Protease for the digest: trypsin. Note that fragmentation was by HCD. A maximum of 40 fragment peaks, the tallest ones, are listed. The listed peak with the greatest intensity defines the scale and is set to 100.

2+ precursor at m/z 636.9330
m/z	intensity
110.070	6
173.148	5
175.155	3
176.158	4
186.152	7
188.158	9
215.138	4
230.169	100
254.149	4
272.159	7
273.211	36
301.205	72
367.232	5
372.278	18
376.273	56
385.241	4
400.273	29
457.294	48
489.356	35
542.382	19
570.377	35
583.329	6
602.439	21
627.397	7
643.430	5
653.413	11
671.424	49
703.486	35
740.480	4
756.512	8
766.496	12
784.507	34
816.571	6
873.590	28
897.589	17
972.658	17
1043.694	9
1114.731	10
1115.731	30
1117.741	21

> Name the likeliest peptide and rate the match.
[+229.1629]-AVGITLIK[+229.1629]
ID confidence: 99%

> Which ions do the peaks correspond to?
mz,ion
215.138,IT internal
230.169,cleaved tag
254.149,GIT-H2O internal
272.159,GIT internal
273.211,a1
301.205,b1
372.278,a2
376.273,y1
385.241,GITL internal
400.273,b2
457.294,b3
489.356,y2
542.382,a4
570.377,b4
602.439,y3
643.430,a5
653.413,b5-H2O
671.424,b5
703.486,y4
756.512,a6
766.496,b6-H2O
784.507,b6
816.571,y5
873.590,y6
897.589,b7
972.658,y7

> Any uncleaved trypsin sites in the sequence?
None were missed.

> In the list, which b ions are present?
b1, b2, b3, b4, b5, b6 and b7.

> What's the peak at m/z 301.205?
m/z 301.205 is labelled b1, which refers to the first residue (A), charge 1+.